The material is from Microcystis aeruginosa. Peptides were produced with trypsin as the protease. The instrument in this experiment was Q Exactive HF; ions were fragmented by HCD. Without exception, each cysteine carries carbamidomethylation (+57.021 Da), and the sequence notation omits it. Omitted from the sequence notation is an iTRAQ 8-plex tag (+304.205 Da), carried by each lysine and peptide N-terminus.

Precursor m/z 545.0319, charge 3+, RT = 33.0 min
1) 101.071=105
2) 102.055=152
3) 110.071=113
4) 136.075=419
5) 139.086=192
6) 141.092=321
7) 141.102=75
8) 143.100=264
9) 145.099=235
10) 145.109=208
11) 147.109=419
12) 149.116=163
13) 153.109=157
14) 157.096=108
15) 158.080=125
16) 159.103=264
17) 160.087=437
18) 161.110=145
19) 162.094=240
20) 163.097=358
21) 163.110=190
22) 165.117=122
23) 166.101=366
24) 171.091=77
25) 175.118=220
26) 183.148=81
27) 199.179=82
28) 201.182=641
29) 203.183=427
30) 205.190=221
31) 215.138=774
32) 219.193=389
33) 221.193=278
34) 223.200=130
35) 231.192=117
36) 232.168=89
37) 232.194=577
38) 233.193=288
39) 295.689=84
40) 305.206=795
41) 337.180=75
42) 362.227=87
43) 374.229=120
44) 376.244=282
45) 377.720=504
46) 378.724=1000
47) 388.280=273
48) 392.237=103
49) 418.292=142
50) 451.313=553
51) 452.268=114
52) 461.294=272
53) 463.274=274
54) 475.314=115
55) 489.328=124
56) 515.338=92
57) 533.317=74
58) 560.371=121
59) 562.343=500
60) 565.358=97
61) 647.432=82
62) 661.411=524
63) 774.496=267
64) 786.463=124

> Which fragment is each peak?
215.138 = y2 +PV; 647.432 = y3 +K; 392.237 = b1 +S; 463.274 = b2 +A; 562.343 = b3 +V; 661.411 = b4 +V; 774.496 = b5 +L; 305.206 = cleaved tag

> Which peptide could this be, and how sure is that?
1. SAVVLIVKPV | 0.99

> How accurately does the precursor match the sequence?
Error -3.7 ppm vs. calculated m/z 545.0339.

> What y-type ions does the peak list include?
y2 and y3.